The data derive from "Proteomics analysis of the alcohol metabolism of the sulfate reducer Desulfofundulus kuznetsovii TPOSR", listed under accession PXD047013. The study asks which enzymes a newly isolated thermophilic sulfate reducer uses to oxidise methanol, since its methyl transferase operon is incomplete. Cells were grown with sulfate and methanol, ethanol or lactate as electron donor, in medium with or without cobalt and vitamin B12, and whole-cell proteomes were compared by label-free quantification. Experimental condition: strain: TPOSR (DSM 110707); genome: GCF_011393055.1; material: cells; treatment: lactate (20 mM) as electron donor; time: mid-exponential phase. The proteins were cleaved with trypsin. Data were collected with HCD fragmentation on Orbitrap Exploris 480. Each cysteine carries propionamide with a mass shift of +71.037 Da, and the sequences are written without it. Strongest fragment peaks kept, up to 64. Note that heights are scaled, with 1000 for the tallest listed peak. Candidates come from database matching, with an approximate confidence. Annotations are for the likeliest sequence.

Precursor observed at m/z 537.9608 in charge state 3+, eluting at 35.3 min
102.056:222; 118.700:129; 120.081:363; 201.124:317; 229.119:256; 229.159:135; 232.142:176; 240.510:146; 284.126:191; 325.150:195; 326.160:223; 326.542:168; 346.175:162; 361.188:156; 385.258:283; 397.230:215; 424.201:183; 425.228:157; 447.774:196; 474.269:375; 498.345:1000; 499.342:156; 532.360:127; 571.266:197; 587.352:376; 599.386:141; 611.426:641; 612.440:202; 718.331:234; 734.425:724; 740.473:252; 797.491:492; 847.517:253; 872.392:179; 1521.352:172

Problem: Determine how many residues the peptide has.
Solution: The peptide has 14 residues.

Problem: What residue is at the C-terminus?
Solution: L/I, leucine or isoleucine.

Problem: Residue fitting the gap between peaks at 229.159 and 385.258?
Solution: The spacing comes out at 156.099. That corresponds to arginine (R), residue mass 156.101.

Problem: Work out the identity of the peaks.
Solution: 229.159 [y2], 385.258 [y3], 498.345 [y4], 611.426 [y5], 740.473 [y6], 797.491 [y7], 447.774 [y8 2+], 424.201 [b4], 571.266 [b5], 718.331 [b6], 872.392 [b8], 284.126 [int(PGE)], 102.056 [imm(E)], 120.081 [imm(F)]

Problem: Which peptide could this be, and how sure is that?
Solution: ANTHFFPGEILRPL
Conf.: 0.99

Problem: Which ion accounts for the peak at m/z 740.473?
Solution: m/z 740.473 represents y6, namely the last 6 residues (EILRPL), charge 1+.

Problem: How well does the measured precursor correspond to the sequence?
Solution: Referenced to the computed m/z of 537.9596, the error is +2.3 ppm.

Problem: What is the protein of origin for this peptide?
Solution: Agmatinase (SAMN02745219_03049, A0A1M6L4I3, Desulfofundulus thermosubterraneus), residues 185 to 198.